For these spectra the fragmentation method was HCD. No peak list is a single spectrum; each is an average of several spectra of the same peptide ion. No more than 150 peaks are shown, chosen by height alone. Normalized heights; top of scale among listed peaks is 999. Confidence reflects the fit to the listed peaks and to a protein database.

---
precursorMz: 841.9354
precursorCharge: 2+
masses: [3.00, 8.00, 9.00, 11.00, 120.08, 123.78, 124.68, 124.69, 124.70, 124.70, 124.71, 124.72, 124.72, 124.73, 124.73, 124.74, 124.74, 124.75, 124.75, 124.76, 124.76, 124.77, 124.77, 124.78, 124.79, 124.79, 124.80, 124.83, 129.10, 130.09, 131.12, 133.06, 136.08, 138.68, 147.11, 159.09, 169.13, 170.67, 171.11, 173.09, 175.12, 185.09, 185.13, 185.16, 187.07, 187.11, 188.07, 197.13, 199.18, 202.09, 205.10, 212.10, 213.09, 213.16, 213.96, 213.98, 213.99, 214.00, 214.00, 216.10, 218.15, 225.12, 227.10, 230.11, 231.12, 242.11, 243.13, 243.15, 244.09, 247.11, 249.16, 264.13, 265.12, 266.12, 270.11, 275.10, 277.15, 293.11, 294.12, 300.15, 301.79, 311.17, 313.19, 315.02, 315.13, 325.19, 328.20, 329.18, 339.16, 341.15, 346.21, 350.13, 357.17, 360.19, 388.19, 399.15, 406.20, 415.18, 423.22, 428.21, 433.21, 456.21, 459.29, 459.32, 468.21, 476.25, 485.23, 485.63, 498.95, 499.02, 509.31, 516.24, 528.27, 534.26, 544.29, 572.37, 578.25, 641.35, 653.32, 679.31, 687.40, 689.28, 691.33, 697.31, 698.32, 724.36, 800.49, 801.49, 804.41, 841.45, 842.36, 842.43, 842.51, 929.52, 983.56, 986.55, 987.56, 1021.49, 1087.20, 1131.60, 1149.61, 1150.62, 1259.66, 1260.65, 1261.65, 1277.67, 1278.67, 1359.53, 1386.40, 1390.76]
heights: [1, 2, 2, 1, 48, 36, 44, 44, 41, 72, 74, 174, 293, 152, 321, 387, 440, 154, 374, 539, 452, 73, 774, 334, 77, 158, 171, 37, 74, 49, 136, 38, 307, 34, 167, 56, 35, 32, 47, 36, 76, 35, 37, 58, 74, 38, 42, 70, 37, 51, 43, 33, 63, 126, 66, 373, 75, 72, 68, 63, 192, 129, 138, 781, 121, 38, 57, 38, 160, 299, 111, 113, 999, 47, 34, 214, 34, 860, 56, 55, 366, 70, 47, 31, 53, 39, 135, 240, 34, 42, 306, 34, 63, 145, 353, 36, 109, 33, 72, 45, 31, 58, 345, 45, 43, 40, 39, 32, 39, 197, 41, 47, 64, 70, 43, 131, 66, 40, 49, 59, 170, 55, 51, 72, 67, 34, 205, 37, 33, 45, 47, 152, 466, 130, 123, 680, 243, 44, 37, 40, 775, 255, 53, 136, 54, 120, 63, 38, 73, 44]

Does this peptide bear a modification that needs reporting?
Nope.

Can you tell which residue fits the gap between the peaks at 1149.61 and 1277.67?
The gap comes to 128.06. The residue that fits is glutamine (Q), residue mass 128.06.

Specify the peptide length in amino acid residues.
Its length is 14 residues.

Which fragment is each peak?
265.12 -> a2; 293.11 -> b2; 1149.61 -> y10; 986.55 -> y9; 388.19 -> b3-18; 459.29 -> y4; 136.08 -> Y immonium; 346.21 -> y3; 1150.62 -> y10 iso1; 987.56 -> y9 iso1; 329.18 -> y3-17; 275.10 -> b2-18; 800.49 -> y7; 218.15 -> y2; 687.40 -> y6; 147.11 -> y1; 1260.65 -> y11-17; 328.20 -> y3-18; 572.37 -> y5; 929.52 -> y8; 1277.67 -> y11; 406.20 -> b3; 129.10 -> y1-18; 697.31 -> b5; 534.26 -> b4; 1278.67 -> y11 iso1; 679.31 -> b5-18; 294.12 -> b2 iso1; 300.15 -> internal-GEL; 1261.65 -> y11-17 iso1; 1259.66 -> y11-18; 130.09 -> y1-17; 266.12 -> a2 iso1; 313.19 -> internal-IQA; 516.24 -> b4-18; 1390.76 -> y12; 1131.60 -> y10-18; 801.49 -> y7 iso1; 350.13 -> internal-YGE; 415.18 -> internal-GELD

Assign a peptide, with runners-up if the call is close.
  EYLQYGELDIIQAK (99%)

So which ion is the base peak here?
Assignment for m/z 265.12: a2, i.e. the first 2 residues (EY), charge 1+, minus CO.

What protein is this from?
NADH-specific methylglyoxal reductase (ydjG, P77256), residues 178 to 191.

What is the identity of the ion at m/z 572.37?
m/z 572.37, ion y5, the last 5 residues (IIQAK), charge 1+.